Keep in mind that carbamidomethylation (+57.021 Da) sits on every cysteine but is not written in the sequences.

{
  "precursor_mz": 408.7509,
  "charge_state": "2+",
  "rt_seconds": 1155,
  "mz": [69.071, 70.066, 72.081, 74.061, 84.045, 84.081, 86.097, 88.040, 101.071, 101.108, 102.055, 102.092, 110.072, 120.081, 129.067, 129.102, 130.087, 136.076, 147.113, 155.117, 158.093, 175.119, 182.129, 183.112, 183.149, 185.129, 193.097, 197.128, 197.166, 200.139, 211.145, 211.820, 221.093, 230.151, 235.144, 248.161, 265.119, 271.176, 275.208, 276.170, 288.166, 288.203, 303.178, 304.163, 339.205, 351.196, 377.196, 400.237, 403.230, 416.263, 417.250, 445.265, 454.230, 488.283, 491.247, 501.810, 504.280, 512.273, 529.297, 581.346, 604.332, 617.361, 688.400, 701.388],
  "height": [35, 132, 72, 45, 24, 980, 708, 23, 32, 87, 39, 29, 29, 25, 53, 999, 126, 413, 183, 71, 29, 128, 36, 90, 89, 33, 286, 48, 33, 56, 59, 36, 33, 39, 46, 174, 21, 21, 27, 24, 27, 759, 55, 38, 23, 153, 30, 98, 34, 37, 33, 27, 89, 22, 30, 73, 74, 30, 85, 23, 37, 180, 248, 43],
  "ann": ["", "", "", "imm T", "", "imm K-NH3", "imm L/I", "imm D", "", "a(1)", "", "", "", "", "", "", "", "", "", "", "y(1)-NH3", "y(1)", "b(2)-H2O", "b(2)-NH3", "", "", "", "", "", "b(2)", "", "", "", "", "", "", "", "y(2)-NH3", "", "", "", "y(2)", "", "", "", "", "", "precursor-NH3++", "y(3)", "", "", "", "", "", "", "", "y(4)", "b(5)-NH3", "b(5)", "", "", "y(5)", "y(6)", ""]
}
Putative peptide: KALTDLR [0.99]
Mods: none | Share of listed intensity explained: 48% | Bond coverage: 6 of 6 | Source protein: Titin (Ttn, A2ASS6) | Position in protein: 23496-23502

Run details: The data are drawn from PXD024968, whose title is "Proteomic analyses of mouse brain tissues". The sample was taken from Mus musculus. Proteolytic enzyme: trypsin. The fragmentation method was HCD, and the measurements were made on Q Exactive HF.